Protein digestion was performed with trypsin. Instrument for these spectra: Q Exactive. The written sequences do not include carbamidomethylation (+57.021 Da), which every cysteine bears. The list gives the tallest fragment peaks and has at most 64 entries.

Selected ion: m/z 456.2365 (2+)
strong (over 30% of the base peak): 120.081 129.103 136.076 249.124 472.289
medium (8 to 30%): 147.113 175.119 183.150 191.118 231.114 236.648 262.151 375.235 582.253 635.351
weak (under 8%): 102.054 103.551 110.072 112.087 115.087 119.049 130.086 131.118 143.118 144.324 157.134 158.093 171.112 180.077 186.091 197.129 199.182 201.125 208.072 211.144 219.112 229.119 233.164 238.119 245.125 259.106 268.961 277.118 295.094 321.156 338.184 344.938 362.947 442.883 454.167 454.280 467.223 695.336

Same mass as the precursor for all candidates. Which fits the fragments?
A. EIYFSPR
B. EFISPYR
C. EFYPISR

Candidate C.

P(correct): 99%
Peak labels:
* 175.119 = y1
* 262.151 = y2
* 375.235 = y3
* 472.289 = y4
* 236.648 = y4^2
* 635.351 = y5
* 277.118 = b2
* 158.093 = y1-17
* 245.125 = y2-17
* 454.280 = y4-18
* 259.106 = b2-18
* 102.054 = a1
* 249.124 = a2
* 183.150 = int PI-28
* 201.125 = int IS
* 211.144 = int PI
* 112.087 = imm R-17
* 120.081 = imm F
* 136.076 = imm Y